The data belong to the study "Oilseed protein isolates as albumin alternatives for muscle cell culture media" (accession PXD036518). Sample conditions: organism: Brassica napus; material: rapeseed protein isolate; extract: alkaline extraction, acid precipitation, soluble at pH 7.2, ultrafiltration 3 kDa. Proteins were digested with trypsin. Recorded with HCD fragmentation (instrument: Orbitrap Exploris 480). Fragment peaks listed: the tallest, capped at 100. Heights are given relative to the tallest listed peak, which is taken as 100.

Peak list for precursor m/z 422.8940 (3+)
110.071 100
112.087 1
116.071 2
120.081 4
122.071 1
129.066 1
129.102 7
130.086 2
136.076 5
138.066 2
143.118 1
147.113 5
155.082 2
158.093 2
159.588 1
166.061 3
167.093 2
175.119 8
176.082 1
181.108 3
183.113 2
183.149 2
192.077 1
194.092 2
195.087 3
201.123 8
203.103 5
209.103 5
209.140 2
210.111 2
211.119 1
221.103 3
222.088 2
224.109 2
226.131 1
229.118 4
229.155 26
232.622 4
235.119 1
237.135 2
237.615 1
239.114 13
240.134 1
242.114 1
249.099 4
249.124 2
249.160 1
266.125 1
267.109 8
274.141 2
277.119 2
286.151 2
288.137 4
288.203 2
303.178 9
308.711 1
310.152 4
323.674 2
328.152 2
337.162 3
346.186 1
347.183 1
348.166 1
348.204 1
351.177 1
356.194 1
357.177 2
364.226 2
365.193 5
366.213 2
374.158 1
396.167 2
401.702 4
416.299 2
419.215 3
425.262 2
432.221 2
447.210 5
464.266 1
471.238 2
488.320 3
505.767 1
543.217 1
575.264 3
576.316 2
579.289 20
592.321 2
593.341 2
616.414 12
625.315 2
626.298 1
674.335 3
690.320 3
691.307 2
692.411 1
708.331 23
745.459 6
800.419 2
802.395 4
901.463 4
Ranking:
#1 THAHQVQVHPL: 99%
Molecular formula: C56H87N19O15
Calculated mass: 1265.6629 Da
Precursor error: -2.2 ppm
Intensity explained: 48%
Cleavages seen: 8 of 10
Neutral mass: 1265.660 Da
Matched peaks:
imm. H	110.07
internal HA-CO	181.11
internal HA	209.10
internal VH-CO	209.14
a2	211.12
b2-H2O	221.10
b4++	224.11
y2	229.16
internal HP	235.12
internal VH	237.14
b2	239.11
internal HQ	266.13
b5++	288.14
b3	310.15
internal AHQ	337.16
y3-H2O	348.20
internal QVQ	356.19
internal HQV	365.19
y3	366.21
b7++	401.70
a4	419.22
b4	447.21
b5	575.26
y5-NH3	576.32
y5	593.34
b6	674.34
y6	692.41
b7	802.40
b8	901.46